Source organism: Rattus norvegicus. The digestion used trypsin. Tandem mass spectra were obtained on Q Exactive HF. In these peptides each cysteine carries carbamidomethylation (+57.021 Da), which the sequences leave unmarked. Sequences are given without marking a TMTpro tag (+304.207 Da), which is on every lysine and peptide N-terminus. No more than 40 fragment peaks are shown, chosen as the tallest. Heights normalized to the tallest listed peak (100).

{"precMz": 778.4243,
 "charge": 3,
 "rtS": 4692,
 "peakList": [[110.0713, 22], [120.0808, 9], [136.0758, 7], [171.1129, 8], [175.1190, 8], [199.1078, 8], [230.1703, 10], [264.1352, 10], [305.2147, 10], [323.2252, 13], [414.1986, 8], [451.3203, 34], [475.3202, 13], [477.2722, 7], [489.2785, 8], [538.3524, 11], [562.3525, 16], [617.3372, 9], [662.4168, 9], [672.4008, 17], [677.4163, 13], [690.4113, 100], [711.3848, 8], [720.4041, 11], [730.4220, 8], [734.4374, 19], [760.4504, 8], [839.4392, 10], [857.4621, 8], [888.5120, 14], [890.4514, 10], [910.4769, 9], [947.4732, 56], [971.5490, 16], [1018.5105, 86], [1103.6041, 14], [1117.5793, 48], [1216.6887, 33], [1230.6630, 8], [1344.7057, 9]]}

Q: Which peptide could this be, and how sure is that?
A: GLSQPTTNLVAGCLQLNSR (prob. 99%)

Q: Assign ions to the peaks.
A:
171.1129 → internal VA
175.1190 → y1
199.1078 → internal PT
305.2147 → intact tag
414.1986 → internal SQPT
475.3202 → b2
489.2785 → y4
562.3525 → b3
617.3372 → y5
662.4168 → a4
672.4008 → b4-H2O
690.4113 → b4
730.4220 → y6
888.5120 → b6
890.4514 → y7
947.4732 → y8
971.5490 → b7-H2O
1018.5105 → y9
1103.6041 → b8
1117.5793 → y10
1216.6887 → b9
1230.6630 → y11
1344.7057 → y12

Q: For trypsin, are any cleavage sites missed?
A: None were missed.

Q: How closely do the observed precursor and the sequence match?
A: By calculation the m/z is 778.4237, which means an error of +0.7 ppm.

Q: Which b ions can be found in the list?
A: b2, b3, b4, b6, b8 and b9.